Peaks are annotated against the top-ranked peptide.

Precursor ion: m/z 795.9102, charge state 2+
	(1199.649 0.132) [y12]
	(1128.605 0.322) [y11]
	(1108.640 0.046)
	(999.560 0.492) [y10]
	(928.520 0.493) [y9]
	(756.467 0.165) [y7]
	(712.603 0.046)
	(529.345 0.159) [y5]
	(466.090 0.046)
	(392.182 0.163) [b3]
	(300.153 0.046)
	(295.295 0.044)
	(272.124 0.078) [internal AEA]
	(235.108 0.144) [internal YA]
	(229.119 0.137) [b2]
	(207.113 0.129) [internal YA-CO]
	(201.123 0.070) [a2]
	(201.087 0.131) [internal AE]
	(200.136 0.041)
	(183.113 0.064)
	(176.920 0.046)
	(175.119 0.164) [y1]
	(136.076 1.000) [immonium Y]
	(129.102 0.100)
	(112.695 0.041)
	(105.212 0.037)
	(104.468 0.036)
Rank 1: LDYAEAGDNIGALLR
Est. probability: 0.99
Lower-ranked matches: none
Mods: none
Formula: C69H111N19O24
Calculated mass: 1589.8049 Da
Error: +0.6 ppm
Matched intensity: 86%
Bond coverage: 8 of 14
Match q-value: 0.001
Protein: Elongation factor Tu (tuf, P33166)
Protein positions: 268-282
Protein's organism: Bacillus subtilis
Neutral mass: 1589.806 Da

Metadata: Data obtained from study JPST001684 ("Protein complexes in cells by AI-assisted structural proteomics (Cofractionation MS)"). Species sampled: Bacillus subtilis subsp. subtilis str. 168. Sample details: strain: 168. Cleaved with trypsin. The spectra were recorded on Q Exactive.